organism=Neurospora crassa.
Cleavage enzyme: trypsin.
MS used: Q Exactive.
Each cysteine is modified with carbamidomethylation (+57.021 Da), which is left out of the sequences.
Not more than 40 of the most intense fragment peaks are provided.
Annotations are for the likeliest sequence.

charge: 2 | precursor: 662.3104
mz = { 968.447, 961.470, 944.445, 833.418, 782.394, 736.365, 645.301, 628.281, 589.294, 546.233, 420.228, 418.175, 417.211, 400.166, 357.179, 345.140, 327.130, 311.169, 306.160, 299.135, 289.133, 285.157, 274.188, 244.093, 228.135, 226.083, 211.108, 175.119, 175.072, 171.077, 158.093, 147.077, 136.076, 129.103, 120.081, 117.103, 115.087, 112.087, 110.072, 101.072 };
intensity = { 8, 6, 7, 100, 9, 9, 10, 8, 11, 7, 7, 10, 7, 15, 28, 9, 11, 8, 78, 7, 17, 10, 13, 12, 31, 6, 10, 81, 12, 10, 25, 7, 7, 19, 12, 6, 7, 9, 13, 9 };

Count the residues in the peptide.
Length: 12 residues.

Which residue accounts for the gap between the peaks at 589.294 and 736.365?
The gap is 147.071, which matches phenylalanine (F), residue mass 147.068.

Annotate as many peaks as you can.
175.12 -> y1 +R; 274.19 -> y2 +V; 589.29 -> y5 +GEE; 736.37 -> y6 +F; 833.42 -> y7 +P; 417.21 -> y7(2+); 961.47 -> y8 +Q; 175.07 -> b2 +SS; 158.09 -> y1-17; 944.45 -> y8-17; 244.09 -> b3-18; 345.14 -> b4-18; 147.08 -> a2; 101.07 -> imm Q; 112.09 -> imm R-17; 120.08 -> imm F

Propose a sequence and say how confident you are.
SSSTQPFGEEVR
Posterior probability: 0.99
Other contenders: none in contention

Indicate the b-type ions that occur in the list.
b2.

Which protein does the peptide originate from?
nitric oxide dioxygenase (NCU10051, Q7S074), residues 359 to 370.

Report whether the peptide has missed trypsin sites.
Zero.

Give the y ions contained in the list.
y1, y2, y5, y6, y7 and y8.